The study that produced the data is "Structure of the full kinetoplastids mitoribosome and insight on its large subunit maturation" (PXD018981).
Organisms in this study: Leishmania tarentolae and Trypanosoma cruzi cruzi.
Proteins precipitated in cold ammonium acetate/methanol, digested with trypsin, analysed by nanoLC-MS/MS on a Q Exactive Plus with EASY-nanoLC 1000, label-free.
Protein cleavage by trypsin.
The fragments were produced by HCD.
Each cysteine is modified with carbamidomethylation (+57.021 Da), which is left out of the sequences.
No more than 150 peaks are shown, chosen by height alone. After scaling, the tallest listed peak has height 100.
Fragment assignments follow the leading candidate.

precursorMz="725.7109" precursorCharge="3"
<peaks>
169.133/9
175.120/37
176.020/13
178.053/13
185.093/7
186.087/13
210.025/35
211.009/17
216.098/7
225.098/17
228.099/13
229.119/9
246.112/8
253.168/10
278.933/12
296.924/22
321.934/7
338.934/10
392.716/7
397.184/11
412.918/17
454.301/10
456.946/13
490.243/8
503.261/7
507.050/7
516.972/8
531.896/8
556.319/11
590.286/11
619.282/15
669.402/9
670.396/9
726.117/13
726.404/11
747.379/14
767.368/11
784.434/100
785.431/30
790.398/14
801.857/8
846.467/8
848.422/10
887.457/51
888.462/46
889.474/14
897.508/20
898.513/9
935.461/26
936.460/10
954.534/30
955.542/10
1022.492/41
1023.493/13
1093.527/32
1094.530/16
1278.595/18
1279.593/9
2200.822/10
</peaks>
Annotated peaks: y1 +R = 175.120 | y3 +WE = 490.243 | y4 +E = 619.282 | y5 +K = 747.379 | y6 +T = 848.422 | y7 +S = 935.461 | y8 +S = 1022.492 | y9 +A = 1093.527 | y11 +GQ = 1278.595 | b5 = 556.319 | b6 +I = 669.402 | b7 +D = 784.434 | b7^2 = 392.716 | b8 +I = 897.508 | b9 +G = 954.534 | b2-NH3 = 253.168 | internal-GQ = 186.087 | internal-TN = 216.098 | internal-ID = 229.119 | b7+i = 785.431 | b8+i = 898.513 | y7+i = 936.460 | b9+i = 955.542 | y8+i = 1023.493 | y9+i = 1094.530 | y11+i = 1279.593
Match: LRATNIDIGQASSTKEWER
How sure: 99%
Other candidates: none
Modified residues: none | Formula: C92H151N29O32 | Mass error: +1.3 ppm | Cleavages seen: 13 of 18 | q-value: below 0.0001 | Taxon: Leishmania tarentolae | Stretches of unproven order: L1-N5, W17-E18